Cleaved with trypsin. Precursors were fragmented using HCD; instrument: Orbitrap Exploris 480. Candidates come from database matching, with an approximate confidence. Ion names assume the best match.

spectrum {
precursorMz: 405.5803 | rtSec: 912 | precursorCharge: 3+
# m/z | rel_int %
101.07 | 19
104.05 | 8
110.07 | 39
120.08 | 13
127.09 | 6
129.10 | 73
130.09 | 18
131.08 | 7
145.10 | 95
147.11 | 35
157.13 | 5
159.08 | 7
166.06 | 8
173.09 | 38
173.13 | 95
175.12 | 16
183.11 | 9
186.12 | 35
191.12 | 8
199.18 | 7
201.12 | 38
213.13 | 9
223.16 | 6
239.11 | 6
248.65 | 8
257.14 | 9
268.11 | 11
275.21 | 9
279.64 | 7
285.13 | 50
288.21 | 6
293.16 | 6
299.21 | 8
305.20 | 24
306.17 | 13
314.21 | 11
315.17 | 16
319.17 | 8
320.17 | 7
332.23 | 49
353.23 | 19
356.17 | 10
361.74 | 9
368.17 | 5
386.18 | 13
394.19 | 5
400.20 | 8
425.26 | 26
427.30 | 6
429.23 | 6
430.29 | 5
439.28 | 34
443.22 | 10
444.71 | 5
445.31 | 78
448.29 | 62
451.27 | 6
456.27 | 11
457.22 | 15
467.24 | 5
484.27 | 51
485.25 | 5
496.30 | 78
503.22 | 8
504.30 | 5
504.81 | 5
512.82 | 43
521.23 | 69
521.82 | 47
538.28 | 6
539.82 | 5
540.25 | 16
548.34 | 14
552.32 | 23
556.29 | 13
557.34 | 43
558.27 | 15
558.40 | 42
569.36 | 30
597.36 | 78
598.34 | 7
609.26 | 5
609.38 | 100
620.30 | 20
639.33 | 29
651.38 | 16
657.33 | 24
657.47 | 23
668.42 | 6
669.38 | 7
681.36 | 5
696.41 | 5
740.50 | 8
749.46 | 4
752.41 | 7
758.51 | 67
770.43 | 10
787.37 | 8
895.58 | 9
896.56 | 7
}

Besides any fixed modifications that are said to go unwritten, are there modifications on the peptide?
No, none to report.

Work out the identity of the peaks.
y1 +K 147.11
y2 +K 275.21
y3 +G 332.23
y4 +L 445.31
y4^2+ 223.16
y5 +I 558.40
y6 +V 657.47
y7 +T 758.51
y8^2+ +H 448.29
y9^2+ +F 521.82
y10^2+ +A 557.34
b2 +TA 173.09
b4 +FH 457.22
b5 +T 558.27
b5^2+ 279.64
b6 +V 657.33
y1-H2O 129.10
y1-NH3 130.09
y4-H2O 427.30
y7-H2O 740.50
y8-H2O^2+ 439.28
y9-H2O^2+ 512.82
y10-H2O^2+ 548.34
b5-H2O 540.25
b6-H2O 639.33
b7-H2O 752.41
a2 145.10
a4 429.23
GK internal 186.12
HT internal 239.11
FH-CO internal 257.14
FH internal 285.13
LGK internal 299.21
AFH internal 356.17
FHT-H2O internal 368.17
FHT internal 386.18
HTVI internal 451.27
FHTV internal 485.25
imm(H) 110.07
imm(F) 120.08

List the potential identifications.
1. TAFHTVILGKK (0.99)
Probably mixed in: SLIAHIR, charge 2, m/z 405.25; its peaks: y1 175.12, b2 201.12, y2 288.21, b3 314.21, y3 425.26, y4 496.30, y5 609.38